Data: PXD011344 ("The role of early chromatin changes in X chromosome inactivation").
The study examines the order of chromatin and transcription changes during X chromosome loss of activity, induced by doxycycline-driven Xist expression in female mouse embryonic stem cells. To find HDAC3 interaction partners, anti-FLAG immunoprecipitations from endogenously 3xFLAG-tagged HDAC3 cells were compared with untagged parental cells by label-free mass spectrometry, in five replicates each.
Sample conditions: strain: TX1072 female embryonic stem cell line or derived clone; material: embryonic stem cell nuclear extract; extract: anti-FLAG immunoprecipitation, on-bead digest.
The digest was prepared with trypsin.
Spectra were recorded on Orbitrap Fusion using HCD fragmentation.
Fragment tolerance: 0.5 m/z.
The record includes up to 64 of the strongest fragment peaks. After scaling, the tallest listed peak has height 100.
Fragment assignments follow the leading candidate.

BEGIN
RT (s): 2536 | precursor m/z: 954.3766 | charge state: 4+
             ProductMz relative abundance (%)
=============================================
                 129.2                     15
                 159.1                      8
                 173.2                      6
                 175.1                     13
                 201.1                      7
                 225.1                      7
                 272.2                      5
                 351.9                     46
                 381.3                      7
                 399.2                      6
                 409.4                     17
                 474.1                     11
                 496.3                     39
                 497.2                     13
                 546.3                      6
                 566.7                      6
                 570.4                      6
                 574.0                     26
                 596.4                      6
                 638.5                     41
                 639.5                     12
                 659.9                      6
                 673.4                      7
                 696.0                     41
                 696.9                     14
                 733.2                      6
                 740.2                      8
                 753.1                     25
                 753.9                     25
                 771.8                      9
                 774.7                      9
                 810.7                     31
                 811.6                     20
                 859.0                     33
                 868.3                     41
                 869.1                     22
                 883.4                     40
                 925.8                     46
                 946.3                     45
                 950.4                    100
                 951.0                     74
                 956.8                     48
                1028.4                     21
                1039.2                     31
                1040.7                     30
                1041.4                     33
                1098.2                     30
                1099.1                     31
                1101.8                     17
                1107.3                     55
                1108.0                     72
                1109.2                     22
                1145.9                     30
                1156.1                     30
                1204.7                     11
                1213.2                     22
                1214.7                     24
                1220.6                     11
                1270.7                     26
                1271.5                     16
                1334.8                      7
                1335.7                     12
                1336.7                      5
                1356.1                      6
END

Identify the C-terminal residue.
That is arginine (R).

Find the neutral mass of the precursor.
3813.477 Da = 4 × (m/z − 1.00728).

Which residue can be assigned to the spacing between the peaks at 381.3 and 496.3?
A residue mass of 115.0, that of aspartate (D), matches the observed gap of 115.0.

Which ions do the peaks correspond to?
{"175.1": "y1", "546.3": "y5", "351.9": "y6^2", "409.4": "y7^2", "946.3": "y8", "474.1": "y8^2", "574.0": "y10^2", "638.5": "y11^2", "1156.1": "y20^2", "1107.3": "y29^3", "225.1": "b2", "381.3": "b3", "496.3": "b4", "740.2": "b6", "566.7": "b10^2", "753.1": "b13^2", "1040.7": "b18^2", "1098.2": "b19^2", "1213.2": "b21^2", "1270.7": "b22^2", "810.7": "b14^2 or y14^2", "868.3": "b15^2 or y15^2", "925.8": "y16^2 or b16^2", "159.1": "imm(W)", "497.2": "b4 iso1"}

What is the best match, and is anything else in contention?
SHRDPFFGGMTRDDDDDDDDDDEAEEDRGAWGR (99%)

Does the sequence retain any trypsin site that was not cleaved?
3, namely after R3, R12 and R28.

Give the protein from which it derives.
HCLS1-associated protein X-1 (Hax1, O35387), residues 18 to 50.

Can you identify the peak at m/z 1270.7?
The signal at m/z 1270.7 corresponds to b22^2, namely the first 22 residues (SHRDPFFGGMTRDDDDDDDDDD), charge 2+.

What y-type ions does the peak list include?
y1, y5, y6, y7, y8, y10, y11, y20 and y29.